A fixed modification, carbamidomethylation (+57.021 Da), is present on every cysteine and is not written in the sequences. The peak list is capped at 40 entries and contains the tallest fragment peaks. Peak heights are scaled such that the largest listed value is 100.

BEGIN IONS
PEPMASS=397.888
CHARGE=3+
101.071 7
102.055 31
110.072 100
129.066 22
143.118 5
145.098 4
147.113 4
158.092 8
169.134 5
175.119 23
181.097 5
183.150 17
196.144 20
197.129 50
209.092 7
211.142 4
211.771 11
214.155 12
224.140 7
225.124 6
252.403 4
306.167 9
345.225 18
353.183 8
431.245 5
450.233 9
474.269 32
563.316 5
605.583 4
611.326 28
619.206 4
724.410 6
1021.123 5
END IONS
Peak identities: y1 +R 175.12, y3 +AV 345.23, y4 +E 474.27, y5 +H 611.33, y5^2 306.17, y6 +I 724.41, y1-17 158.09, b2-18 224.14, b2-17 225.12, b3-18 353.18, b4-18 450.23, b5-18 563.32, a1 101.07, a2 214.16, int(PI-28) 183.15, int(PI) 211.14, imm(E) 102.06, imm(H) 110.07
ID: QIEPIHEAVR
Certainty: 99%
Could also be: none in contention
Modified residues: none
Calculated mass: 1190.6408 Da
Backbone bonds with an ion: 5 of 9
Organism: Cupriavidus necator
Precursor neutral mass: 1190.642 Da
Order not fixed by the main ion series: Q1-P4, A8-V9

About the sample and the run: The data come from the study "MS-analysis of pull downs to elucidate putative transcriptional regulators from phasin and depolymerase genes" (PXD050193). The origin of the sample is Cupriavidus necator H16. Recorded for this sample: strain: Re2058/pCB113 (derived from H16); material: promoter pull-down eluate from crude protein extract; medium: mineral salts medium with canola oil and urea; treatment: promoter DNA pull-down. Enzyme used for proteolysis: trypsin. The measurements were made on Q Exactive HF. Fragment peaks have been charge-reduced to 1+ wherever their charge could be determined.